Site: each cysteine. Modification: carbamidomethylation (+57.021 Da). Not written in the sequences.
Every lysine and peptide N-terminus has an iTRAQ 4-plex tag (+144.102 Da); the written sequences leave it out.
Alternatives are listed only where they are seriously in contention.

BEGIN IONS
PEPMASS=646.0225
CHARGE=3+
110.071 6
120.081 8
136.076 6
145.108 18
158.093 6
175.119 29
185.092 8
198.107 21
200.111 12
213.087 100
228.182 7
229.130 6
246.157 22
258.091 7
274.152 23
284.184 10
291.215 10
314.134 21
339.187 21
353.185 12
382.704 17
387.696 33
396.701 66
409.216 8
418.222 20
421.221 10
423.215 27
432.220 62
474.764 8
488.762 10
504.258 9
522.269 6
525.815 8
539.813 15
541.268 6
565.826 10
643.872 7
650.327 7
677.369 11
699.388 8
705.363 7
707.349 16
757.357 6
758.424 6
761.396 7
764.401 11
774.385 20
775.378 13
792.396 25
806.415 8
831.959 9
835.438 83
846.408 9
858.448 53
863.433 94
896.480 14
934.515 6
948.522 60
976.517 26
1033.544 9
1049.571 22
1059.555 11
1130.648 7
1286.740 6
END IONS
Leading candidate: EFTQGVKPDWTIAR
Match confidence: confident
Elemental formula: C83[13C]6H138N22[15N]2O24 | Calculated mass: 1935.0458 Da | Precursor mass error: -0.1 ppm | Matched intensity: 24% | Cleavages seen: 10 of 13 | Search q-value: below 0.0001 | Source protein: m-AAA protease-interacting protein 1, mitochondrial (Maip1, Q8BHE8) | Location: 270-283 | Measured neutral mass: 1935.046 Da | Stretches of unproven order: D9-I12
Assigned peaks: 175.119 is y1, 246.157 is y2, 761.396 is y6, 858.448 is y7, 1130.648 is y8, 565.826 is y8++, 1286.740 is y10, 643.872 is y10++, 758.424 is y12++, 831.959 is y13++, 274.152 is b1, 421.221 is b2, 522.269 is b3, 650.327 is b4, 707.349 is b5, 806.415 is b6, 539.813 is b7++, 158.093 is y1-NH3, 229.130 is y2-NH3, 699.388 is y11-NH3++, 504.258 is b3-H2O, 120.081 is immonium F, 145.108 is whole tag

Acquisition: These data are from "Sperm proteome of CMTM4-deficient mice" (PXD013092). The biological source of the sample is Mus musculus. Conditions of this sample: material: sperm; itraq mix: Cmtm4 knockout and wild type. Proteolysis was carried out with trypsin. What were the spectra measured on? Q Exactive.